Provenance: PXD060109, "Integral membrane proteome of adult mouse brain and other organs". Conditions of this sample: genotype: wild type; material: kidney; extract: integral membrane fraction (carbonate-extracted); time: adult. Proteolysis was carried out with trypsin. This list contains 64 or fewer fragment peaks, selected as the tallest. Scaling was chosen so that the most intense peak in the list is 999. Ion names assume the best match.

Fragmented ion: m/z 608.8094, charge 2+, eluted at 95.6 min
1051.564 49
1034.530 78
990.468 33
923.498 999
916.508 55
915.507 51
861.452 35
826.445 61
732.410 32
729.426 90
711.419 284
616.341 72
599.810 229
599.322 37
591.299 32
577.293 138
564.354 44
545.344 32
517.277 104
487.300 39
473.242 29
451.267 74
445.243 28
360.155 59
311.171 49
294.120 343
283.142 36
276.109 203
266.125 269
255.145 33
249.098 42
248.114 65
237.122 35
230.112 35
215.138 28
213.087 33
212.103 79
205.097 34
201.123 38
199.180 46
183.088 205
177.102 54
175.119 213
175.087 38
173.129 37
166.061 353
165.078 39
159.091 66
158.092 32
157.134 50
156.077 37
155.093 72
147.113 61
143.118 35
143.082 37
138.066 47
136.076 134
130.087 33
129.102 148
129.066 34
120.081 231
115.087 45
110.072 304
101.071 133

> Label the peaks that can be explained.
immonium Q 101.07 | immonium H 110.07 | immonium F 120.08 | immonium Y 136.08 | a1 138.07 | y1-NH3 158.09 | b1 166.06 | y1 175.12 | internal PD 213.09 | a2 266.13 | b2-H2O 276.11 | b2 294.12 | internal PDF 360.16 | y3 451.27 | internal PDFI 473.24 | y8-H2O++ 517.28 | y4 564.35 | parent-H2O++ 599.81 | y5 711.42 | y6 826.45 | y7 923.50 | y8-NH3 1034.53 | y8 1051.56

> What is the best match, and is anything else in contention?
(fo)-HQPDFIYLR
P(correct): 90%

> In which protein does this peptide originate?
Sodium-driven chloride bicarbonate exchanger (Slc4a10, Q5DTL9), residues 968 to 976 (shared; other genes: 2).

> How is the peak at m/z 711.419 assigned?
At m/z 711.419: y5, corresponding to the last 5 residues (FIYLR), charge 1+.

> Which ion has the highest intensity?
m/z 923.498 is y7: the last 7 residues (PDFIYLR), charge 1+.